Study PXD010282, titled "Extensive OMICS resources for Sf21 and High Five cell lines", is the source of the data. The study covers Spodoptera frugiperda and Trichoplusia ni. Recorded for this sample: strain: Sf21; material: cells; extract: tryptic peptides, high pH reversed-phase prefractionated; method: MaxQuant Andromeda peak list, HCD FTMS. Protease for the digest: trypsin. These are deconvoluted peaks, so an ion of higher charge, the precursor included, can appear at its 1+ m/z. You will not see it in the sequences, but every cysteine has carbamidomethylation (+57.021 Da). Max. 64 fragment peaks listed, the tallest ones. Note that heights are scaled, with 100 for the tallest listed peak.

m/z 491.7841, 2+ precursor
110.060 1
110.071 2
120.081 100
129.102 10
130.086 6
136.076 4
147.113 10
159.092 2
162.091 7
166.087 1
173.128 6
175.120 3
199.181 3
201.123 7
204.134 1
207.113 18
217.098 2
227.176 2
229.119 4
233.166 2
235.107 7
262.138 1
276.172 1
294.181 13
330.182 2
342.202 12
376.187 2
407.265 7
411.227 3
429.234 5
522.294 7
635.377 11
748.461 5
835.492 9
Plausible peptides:
1. FSILDLFK (99%)
Monoisotopic mass: 981.5535 Da | Error: +0.1 ppm | Share of listed intensity explained: 90% | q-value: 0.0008 | Protein match: Glucose transporter type 1 isoform X1 (LOC118269585, A0A9R0F6W1) | Residues: 263-270 | Precursor neutral mass: 981.554 Da
Identified fragments: 120.081 immonium F; 129.102 y(1)-H2O; 130.086 y(1)-NH3; 147.113 y(1); 173.128 internal-SI-CO; 199.181 internal-IL-CO; 201.123 internal-SI; 207.113 a(2); 217.098 b(2)-H2O; 227.176 internal-IL; 229.119 internal-LD; 235.107 b(2); 276.172 y(2)-H2O; 294.181 y(2); 330.182 b(3)-H2O; 342.202 internal-ILD; 376.187 internal-DLF; 407.265 y(3); 429.234 internal-SILD; 522.294 y(4); 635.377 y(5); 748.461 y(6); 835.492 y(7)